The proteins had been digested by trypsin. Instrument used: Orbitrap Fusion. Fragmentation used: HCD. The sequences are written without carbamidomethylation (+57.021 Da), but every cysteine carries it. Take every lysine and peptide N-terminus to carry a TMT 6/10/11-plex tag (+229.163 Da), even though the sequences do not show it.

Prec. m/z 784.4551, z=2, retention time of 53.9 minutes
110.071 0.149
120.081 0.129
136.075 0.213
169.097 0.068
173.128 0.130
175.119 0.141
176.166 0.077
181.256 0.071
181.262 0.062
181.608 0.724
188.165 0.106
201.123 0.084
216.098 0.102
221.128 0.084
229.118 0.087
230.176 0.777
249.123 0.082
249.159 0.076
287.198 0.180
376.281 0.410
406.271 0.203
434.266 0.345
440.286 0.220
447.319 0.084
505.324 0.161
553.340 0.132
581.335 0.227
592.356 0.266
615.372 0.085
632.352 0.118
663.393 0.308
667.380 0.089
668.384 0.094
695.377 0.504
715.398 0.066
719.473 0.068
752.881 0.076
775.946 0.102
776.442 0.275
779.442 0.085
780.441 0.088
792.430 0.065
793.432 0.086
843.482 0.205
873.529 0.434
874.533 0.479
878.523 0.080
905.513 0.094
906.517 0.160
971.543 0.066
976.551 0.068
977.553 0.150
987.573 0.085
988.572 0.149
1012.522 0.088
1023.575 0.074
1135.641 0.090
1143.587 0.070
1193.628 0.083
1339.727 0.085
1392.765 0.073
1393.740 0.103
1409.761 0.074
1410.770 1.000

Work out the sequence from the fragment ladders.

The precursor, m/z 784.4551 with charge state 2+, has neutral mass 1566.896 Da.

Start at 19.018 (water plus a proton) and follow the y series from the C-terminus:
y1 376.281: +357.263 = K(+229.16)
y2 505.324: +129.043 = E
y3 592.356: +87.032 = S
y4 663.393: +71.037 = A
y6 873.529: +210.136 = a gap, perhaps L/I + P
y7 987.573: +114.044 = N
From the last y ion up to MH+: 580.33 = unidentified residues

The b series goes from the N-terminus, and its starting value is a proton (1.007):
b1 287.198: +286.191 = G with the terminal +229.16
b2 434.266: +147.068 = F
b3 581.335: +147.069 = F
b4 695.377: +114.042 = N
b5 792.430: +97.053 = P
b6 905.513: +113.083 = L/I
b7 976.551: +71.038 = A
From the final b ion to the whole peptide (MH+ minus water): 573.34 = unidentified residues

The peptide that matches is GFFNPIASEK, with a calculated mass of 1566.881 Da. The mass differences alone cannot distinguish L from I.

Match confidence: 99%
Interpreted peaks:
120.081 F immonium
287.198 b(1)
376.281 y(1)
406.271 a(2)
434.266 b(2)
505.324 y(2)
553.340 a(3)
581.335 b(3)
592.356 y(3)
632.352 y(9)-H2O²⁺
663.393 y(4)
667.380 a(4)
695.377 b(4)
775.946 p-NH3²⁺
792.430 b(5)
873.529 y(6)
874.533 y(6) M+1
905.513 b(6)
976.551 b(7)
987.573 y(7)